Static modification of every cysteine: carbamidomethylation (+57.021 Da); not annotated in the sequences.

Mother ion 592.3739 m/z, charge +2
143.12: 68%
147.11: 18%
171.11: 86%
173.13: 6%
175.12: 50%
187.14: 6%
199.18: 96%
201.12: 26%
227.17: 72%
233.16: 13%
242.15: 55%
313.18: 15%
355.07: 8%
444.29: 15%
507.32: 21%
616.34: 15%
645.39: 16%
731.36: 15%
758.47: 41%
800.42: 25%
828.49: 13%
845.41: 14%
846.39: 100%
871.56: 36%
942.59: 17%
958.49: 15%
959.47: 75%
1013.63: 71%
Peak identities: [(143.12, "a2"), (147.11, "y1"), (171.11, "b2"), (199.18, "LI-CO internal"), (227.17, "LI internal"), (242.15, "b3"), (313.18, "b4"), (507.32, "y9^2+"), (645.39, "y5"), (758.47, "y6"), (871.56, "y7"), (942.59, "y8"), (1013.63, "y9")]
Proposed peptides: {"AVAALIEQLKK": 0.99}
Molecular formula: C54H98N14O15 | Calculated monoisotopic mass: 1182.7336 Da | Matched intensity: 61% | Bonds covered: 6 of 10 | Order taken from the database: A1-V2, E7-K10

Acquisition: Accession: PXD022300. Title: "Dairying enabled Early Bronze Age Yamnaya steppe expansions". Ancient dental calculus from individuals of the western Eurasian steppe, from the Eneolithic to the Late Bronze Age, was analysed by shotgun palaeoproteomics. The aim was to detect dietary milk proteins and their animal source, and to test whether dairying began at the start of the Early Bronze Age. Each run is one individual's calculus extract. Conditions of this sample: organism: Homo sapiens; material: dental calculus (ancient). Enzymatic digestion was performed using trypsin. The instrument was Q Exactive HF.